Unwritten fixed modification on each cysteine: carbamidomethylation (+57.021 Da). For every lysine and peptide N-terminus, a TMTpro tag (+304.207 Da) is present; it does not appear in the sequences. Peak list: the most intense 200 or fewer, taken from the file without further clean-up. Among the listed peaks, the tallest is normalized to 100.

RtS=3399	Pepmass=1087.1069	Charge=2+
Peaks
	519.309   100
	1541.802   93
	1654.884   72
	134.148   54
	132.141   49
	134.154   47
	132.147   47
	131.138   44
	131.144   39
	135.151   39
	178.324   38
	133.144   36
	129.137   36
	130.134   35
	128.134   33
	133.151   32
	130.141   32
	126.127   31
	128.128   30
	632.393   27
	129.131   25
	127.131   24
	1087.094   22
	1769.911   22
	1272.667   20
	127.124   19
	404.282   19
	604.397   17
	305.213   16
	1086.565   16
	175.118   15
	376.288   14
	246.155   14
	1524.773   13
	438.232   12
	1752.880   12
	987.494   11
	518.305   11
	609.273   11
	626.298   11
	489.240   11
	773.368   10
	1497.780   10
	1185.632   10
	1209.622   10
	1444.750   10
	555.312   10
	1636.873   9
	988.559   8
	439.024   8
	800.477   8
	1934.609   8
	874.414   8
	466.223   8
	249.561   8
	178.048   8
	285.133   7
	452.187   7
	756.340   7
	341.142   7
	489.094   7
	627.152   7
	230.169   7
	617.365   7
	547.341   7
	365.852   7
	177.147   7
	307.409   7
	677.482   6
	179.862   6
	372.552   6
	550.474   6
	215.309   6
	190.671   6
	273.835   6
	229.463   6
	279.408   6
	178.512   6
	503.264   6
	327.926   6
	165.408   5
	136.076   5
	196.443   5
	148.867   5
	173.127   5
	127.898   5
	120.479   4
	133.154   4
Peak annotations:
126.13 reporter
127.12 reporter
127.13 reporter
128.13 reporter
128.13 reporter
129.13 reporter
129.14 reporter
130.13 reporter
130.14 reporter
131.14 reporter
131.14 reporter
132.14 reporter
132.15 reporter
133.14 reporter
133.15 reporter
133.15 reporter
134.15 reporter
134.15 reporter
135.15 reporter
175.12 y1+
246.16 y2+
285.13 FH internal
305.21 cleaved tag
376.29 a1+
404.28 b1+
452.19 HNEA internal
489.24 y4+
519.31 b2+
555.31 PATSVV internal
604.40 a3+
609.27 y5-NH3+
626.30 y5+
632.39 b3+
756.34 y6-NH3+
773.37 y6+
800.48 b5+
874.41 y7+
987.49 y8+
988.56 b7+
1087.09 prec++
1185.63 y10+
1272.67 y11+
1444.75 y13+
1524.77 y14-NH3+
1541.80 y14+
1636.87 y15-H2O+
1654.88 y15+
1752.88 y16-NH3+
1769.91 y16+
Candidate peptides: {"VDLPATSVVITFHNEAR": "90%"}
Precursor error: +5.9 ppm | Intensity explained: 81% | Bond coverage: 14 of 16 | Protein: Polypeptide N-acetylgalactosaminyltransferase 2 (GALNT2, Q10471) | Location: 133-149 | Organism: Homo sapiens | Measured neutral mass: 2172.199 Da | Order not fixed by the main ion series: N14-E15

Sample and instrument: The sample under study is from Homo sapiens. Conditions of this sample: strain: SK-N-BE(2)C; material: cells; medium: DMEM with 10% fetal bovine serum; mixed conditions: Regorafenib vs DMSO vehicle, DHODH shRNA knockdown vs LacZ control; fraction: fraction 7. The proteins underwent trypsin digestion. Fragmentation by HCD; spectra measured on Orbitrap Fusion Lumos.